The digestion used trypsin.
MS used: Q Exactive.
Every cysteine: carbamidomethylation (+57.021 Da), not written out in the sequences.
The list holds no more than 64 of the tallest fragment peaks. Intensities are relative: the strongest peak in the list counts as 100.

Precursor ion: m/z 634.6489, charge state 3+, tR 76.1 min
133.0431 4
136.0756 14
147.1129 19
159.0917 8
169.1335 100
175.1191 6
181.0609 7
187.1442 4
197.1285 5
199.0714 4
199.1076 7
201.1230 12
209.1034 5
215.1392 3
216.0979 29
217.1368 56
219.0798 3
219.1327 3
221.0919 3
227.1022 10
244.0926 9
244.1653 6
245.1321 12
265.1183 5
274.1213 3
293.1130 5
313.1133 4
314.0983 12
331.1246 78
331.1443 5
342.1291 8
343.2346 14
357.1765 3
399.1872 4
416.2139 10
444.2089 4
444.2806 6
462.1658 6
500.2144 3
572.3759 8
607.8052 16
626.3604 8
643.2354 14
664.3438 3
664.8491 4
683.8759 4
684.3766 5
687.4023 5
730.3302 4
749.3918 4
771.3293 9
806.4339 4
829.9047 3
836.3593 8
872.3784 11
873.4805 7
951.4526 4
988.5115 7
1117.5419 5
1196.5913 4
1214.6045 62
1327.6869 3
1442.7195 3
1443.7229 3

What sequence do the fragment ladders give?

Neutral mass 1900.925 Da (precursor m/z 634.6489, 3+).

y ladder from the C-terminus, baseline water + proton = 19.018:
y1 147.1129: +128.0951 = K
y3 343.2346: +196.1217 = maybe P + V; order not shown
y4 444.2806: +101.0460 = T
y5 572.3759: +128.0953 = K
y6 687.4023: +115.0264 = D
y7 873.4805: +186.0782 = W
y8 988.5115: +115.0310 = D
y9 1117.5419: +129.0304 = E
y10 1214.6045: +97.0626 = P
y11 1327.6869: +113.0824 = L/I
y12 1442.7195: +115.0326 = D
Step from the final y ion to the whole peptide (MH+): 459.21 = an open gap

Sequence with mass gaps: [459.21]DLPEDWDKT[196.1217]K. L is written for L/I.

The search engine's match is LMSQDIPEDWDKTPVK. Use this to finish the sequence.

459.21: LMSQ, 459.215 by calculation
196.1217: PV, 196.121 by calculation
The peptide's calculated mass is 1900.924 Da.

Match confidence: high
Fragment annotation: 147.1129 (y1); 159.0917 (immonium W); 217.1368 (a2); 245.1321 (b2); 313.1133 (internal-SQD-H2O); 331.1246 (internal-SQD); 342.1291 (internal-PED); 343.2346 (y3); 357.1765 (internal-QDI); 444.2089 (internal-SQDI); 444.2806 (y4); 462.1658 (internal-MSQD); 572.3759 (y5); 607.8052 (y10²⁺); 643.2354 (internal-PEDWD); 664.3438 (y11²⁺); 664.8491 (y11²⁺ isotope); 687.4023 (y6); 771.3293 (internal-PEDWDK); 873.4805 (y7); 988.5115 (y8); 1117.5419 (y9); 1196.5913 (y10-H2O); 1214.6045 (y10); 1327.6869 (y11); 1442.7195 (y12); 1443.7229 (y12 isotope)